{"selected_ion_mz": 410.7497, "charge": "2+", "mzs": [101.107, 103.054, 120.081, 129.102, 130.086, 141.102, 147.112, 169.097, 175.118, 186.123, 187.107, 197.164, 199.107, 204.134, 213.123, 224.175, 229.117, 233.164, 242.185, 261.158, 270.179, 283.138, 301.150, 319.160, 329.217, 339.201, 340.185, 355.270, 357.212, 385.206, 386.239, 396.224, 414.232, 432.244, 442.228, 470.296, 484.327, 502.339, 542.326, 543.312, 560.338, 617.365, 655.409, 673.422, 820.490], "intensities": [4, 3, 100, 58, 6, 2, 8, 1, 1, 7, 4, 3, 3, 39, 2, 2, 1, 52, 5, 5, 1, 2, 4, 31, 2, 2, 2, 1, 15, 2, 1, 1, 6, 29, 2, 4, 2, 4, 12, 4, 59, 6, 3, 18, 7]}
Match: FIKIDGK
How sure: tentative, 50%
Alternative assignments: FLKIDGK (tentative, 50%)
Observed mass: 819.485 Da
Ion assignments under the best match:
101.107 → K immonium
120.081 → F immonium
129.102 → y1-H2O
130.086 → y1-NH3
147.112 → y1
186.123 → y2-H2O
187.107 → y2-NH3
204.134 → y2
229.117 → internal ID
233.164 → a2
242.185 → internal IK
261.158 → b2
301.150 → y3-H2O
319.160 → y3
355.270 → internal IKI
357.212 → internal KID
414.232 → y4-H2O
432.244 → y4
470.296 → internal IKID
484.327 → b4-H2O
502.339 → b4
542.326 → y5-H2O
543.312 → y5-NH3
560.338 → y5
617.365 → b5
655.409 → y6-H2O
673.422 → y6
820.490 → precursor

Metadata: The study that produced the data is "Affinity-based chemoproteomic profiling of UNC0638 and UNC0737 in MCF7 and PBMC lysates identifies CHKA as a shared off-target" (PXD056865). The sample comes from Homo sapiens. Sample conditions: strain: peripheral blood mononuclear cells; material: whole cell lysate; extract: affinity pull-down on immobilised UNC0965 (biotinylated UNC0638). Digested with trypsin. Instrument | Q Exactive. Processing: isotope clusters collapsed and converted to charge 1; other peaks left as measured.